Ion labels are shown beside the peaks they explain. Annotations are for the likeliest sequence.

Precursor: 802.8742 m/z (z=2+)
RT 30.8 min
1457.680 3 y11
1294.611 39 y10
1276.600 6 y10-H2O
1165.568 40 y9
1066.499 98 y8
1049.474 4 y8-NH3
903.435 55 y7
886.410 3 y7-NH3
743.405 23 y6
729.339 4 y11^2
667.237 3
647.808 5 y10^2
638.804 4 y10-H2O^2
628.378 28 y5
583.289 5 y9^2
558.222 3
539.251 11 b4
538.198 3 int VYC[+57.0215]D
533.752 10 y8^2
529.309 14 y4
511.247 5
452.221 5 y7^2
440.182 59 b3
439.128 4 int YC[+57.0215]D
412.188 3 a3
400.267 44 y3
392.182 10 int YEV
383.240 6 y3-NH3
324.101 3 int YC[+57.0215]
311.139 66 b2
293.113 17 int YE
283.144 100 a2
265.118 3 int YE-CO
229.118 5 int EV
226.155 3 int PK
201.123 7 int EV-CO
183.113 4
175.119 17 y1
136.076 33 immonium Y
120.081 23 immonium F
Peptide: FYEVYC[+57.0215]DVEPKR
P(correct): 99%
PTMs: carbamidomethylation on C6; Molecular formula: C73H105N17O22S; Matched intensity: 98%; Cleavages seen: 10 of 11; Observed mass: 1603.734 Da

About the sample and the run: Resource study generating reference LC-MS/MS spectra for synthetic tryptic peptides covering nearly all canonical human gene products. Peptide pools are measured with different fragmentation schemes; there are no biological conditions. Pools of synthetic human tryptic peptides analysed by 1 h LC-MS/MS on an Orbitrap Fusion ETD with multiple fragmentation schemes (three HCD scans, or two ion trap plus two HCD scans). Experimental condition: run type: standard. MS2 fragmentation method: HCD. These are synthetic peptides, not a digest.